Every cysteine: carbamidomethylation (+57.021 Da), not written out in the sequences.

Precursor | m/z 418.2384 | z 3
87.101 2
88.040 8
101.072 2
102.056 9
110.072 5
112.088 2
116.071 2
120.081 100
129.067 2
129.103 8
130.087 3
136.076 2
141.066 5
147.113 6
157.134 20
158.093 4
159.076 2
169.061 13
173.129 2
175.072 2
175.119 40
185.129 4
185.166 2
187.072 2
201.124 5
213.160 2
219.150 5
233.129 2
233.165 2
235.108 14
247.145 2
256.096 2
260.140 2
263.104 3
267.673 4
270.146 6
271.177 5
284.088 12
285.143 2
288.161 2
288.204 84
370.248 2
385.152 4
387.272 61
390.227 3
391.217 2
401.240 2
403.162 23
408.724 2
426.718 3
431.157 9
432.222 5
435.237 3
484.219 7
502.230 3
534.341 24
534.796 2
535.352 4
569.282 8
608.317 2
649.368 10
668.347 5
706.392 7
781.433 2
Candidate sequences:
- ALSSLLVHGNNK	90%
Modifications: none
Formula: C54H93N17O17
Theoretical neutral mass: 1251.6935 Da
Error: -0.1 ppm
Matched intensity: 12%
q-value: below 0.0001
Observed mass: 1251.693 Da
Order not fixed by the main ion series: A1-L2, S3-L5, G9-N11
Ions assigned: 110.07 is H immonium | 129.10 is y1-H2O | 130.09 is y1-NH3 | 147.11 is y1 | 157.13 is a2 | 185.13 is b2 | 285.14 is y5²⁺ | 391.22 is y7²⁺ | 432.22 is y4 | 534.80 is y10²⁺ | 569.28 is y5 | 668.35 is y6 | 781.43 is y7

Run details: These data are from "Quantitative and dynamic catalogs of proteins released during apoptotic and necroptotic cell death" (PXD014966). The analysed material came from Homo sapiens. Urea denaturation and sonication, DTT reduction, iodoacetamide alkylation, LysC/trypsin overnight digestion, C18 StageTip cleanup; label-free LC-MS/MS on Orbitrap instruments. Recorded for this sample: time: 7 h; method: label-free. The protease used was trypsin. Which fragmentation method? HCD.